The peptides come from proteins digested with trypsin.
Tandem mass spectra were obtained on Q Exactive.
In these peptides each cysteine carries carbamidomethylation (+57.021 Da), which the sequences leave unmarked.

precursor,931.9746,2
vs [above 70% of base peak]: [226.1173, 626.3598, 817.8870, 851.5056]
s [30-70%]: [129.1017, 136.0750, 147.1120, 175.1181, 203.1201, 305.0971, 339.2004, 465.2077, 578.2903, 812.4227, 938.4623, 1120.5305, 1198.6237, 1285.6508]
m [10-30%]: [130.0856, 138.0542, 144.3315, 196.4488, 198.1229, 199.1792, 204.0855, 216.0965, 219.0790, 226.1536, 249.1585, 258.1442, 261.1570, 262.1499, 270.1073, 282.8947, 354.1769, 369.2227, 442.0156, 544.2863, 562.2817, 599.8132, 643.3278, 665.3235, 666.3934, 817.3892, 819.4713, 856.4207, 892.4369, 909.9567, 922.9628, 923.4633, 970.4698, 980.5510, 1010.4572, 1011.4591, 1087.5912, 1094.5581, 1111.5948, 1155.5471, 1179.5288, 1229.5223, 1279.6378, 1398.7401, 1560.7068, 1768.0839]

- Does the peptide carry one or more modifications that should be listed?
  Yes, modified as follows: cyclisation to pyroglutamate on the N-terminus.

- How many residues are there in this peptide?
  Number of residues: 17.

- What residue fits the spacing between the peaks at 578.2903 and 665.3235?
  Taking the difference yields 87.0332, in agreement with serine (S), residue mass 87.0320.

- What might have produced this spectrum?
  [Gln->pyro-Glu]-QQPQLSSMEPKPPAVSR, probability 99%

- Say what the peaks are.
  626.3598 → y6
851.5056 → y8
1285.6508 → y12
175.1181 → y1
812.4227 → y15^2
465.2077 → b4
339.2004 → int PQL
578.2903 → b5
1198.6237 → y11
923.4633 → prec-17^2
980.5510 → y9
262.1499 → y2
1398.7401 → y13
922.9628 → prec-18^2
354.1769 → int QPQ
665.3235 → b6
258.1442 → int AVS
643.3278 → y12^2
1094.5581 → y10-17
599.8132 → y11^2
1111.5948 → y10

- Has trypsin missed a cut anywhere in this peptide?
  No.

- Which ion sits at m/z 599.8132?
  Peak at m/z 599.8132, assigned y11^2: the last 11 residues (SMEPKPPAVSR), charge 2+.

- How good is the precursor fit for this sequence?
  The expected m/z is 931.9751, making the error -0.5 ppm.

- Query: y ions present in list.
  y1, y2, y6, y8, y9, y10, y11, y12, y13 and y15.